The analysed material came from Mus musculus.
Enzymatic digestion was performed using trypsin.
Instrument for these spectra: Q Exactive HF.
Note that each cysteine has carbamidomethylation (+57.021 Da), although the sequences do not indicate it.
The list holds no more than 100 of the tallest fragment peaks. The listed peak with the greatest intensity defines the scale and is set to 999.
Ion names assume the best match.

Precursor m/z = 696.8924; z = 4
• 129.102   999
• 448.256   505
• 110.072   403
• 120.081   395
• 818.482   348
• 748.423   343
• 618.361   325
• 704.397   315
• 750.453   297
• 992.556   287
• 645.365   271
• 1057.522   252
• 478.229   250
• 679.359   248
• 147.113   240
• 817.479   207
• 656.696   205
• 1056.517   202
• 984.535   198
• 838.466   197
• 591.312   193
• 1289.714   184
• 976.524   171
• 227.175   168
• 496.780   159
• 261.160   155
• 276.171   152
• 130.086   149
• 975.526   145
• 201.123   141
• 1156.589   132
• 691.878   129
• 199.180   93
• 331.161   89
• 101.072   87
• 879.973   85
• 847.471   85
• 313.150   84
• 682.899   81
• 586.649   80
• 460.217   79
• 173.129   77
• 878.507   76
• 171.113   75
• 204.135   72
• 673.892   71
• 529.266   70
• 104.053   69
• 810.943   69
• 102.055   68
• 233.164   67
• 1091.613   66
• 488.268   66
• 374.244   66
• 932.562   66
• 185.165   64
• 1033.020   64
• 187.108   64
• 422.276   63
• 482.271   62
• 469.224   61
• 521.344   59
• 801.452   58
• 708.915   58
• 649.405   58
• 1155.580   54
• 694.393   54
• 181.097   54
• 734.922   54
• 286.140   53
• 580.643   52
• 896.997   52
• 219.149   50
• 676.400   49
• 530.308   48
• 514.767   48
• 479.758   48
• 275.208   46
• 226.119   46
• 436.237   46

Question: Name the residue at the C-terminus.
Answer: It is lysine (K).

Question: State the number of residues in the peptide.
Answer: Length: 24 residues.

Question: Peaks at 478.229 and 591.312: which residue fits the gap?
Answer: Delta = 113.083; match: leucine or isoleucine (L/I) (residue mass 113.084).

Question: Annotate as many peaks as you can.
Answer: imm. Q 101.07, imm. M 104.05, imm. H 110.07, imm. F 120.08, y(1)-H2O+ 129.10, y(1)-NH3+ 130.09, y(1)+ 147.11, SL-CO internal 173.13, LI-CO internal 199.18, SL internal 201.12, LI internal 227.18, FL-CO internal 233.16, FL internal 261.16, y(2)+ 275.21, KF internal 276.17, b(3)-H2O+ 313.15, b(3)+ 331.16, FLI internal 374.24, y(3)+ 422.28, b(4)-H2O+ 460.22, HSLM internal 469.22, b(4)+ 478.23, y(8)-NH3++ 488.27, y(8)++ 496.78, y(4)+ 521.34, y(15)+++ 586.65, b(5)+ 591.31, y(11)++ 645.37, y(5)+ 649.41, y(17)+++ 656.70, b(12)-H2O++ 673.89, a(6)+ 676.40, PLHSLM internal 679.36, b(12)++ 682.90, y(18)+++ 694.39, b(6)+ 704.40, b(13)++ 748.42, y(6)+ 750.45, y(14)++ 810.94, b(7)+ 817.48, b(15)-H2O++ 838.47, b(15)++ 847.47, y(7)+ 878.51, b(16)++ 897.00, y(8)-NH3+ 975.53, y(8)-NH3+ iso1 976.52, y(17)++ 984.54, y(8)+ 992.56, y(9)+ 1091.61, y(11)+ 1289.71

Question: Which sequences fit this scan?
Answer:
- SDKFLIIPLHSLMPTVNQTQVFKK, 99%
Likely interfering peptide: KLPSDVTEGEVISLGLPFGK, 3+, precursor 696.05. Ions: y(2)+ 204.14, y(4)+ 448.26, y(6)+ 618.36, y(8)+ 818.48, b(10)+ 1056.52